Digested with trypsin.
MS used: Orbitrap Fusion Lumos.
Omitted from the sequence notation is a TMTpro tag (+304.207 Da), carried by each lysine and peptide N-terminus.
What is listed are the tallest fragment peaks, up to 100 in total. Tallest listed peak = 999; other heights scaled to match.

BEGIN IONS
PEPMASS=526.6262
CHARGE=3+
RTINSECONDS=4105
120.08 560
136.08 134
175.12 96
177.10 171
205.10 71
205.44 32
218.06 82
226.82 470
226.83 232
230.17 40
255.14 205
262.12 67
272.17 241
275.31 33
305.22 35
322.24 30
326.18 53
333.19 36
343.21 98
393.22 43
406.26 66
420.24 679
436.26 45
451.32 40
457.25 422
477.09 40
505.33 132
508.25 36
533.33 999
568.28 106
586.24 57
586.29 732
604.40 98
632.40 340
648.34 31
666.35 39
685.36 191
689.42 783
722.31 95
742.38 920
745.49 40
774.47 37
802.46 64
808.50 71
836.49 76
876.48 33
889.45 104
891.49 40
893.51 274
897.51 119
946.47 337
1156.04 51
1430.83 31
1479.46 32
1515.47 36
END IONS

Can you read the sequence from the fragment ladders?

The neutral mass is 1576.857 Da for the 3+ precursor at m/z 526.6262.

y series read C-terminus first; origin at water plus a proton (19.018):
y1 175.12: +156.10 = R
y2 272.17: +97.05 = P
y3 343.21: +71.04 = A
y4 457.25: +114.04 = N
y5 586.29: +129.04 = E
y6 685.36: +99.07 = V
y7 742.38: +57.02 = G
y8 889.45: +147.07 = F
y9 946.47: +57.02 = G
Intact peptide (MH+) less the final y ion: 631.39 = a gap, left open

b ions read from the N-terminal end; the starting point is a proton (1.007):
b1 420.24: +419.23 = D with the terminal +304.21
b2 533.33: +113.09 = L/I
b3 632.40: +99.07 = V
b4 689.42: +57.02 = G
b5 836.49: +147.07 = F
b6 893.51: +57.02 = G

This spectrum was matched to DLVGFGVENAPR, which has a computed mass of 1576.853 Da. The masses do not tell L from I, so that choice is not read from the ladders.

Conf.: very strong, 99%
What each peak is: 175.12 -> y1 +R | 272.17 -> y2 +P | 343.21 -> y3 +A | 457.25 -> y4 +N | 586.29 -> y5 +E | 685.36 -> y6 +V | 742.38 -> y7 +G | 889.45 -> y8 +F | 946.47 -> y9 +G | 420.24 -> b1 +D | 533.33 -> b2 +L | 632.40 -> b3 +V | 689.42 -> b4 +G | 836.49 -> b5 +F | 893.51 -> b6 +G | 255.14 -> y2-NH3 | 326.18 -> y3-NH3 | 568.28 -> y5-H2O | 505.33 -> a2 | 604.40 -> a3 | 177.10 -> GF-CO internal | 205.10 -> GF internal | 262.12 -> GFG internal | 120.08 -> immonium F | 305.22 -> whole tag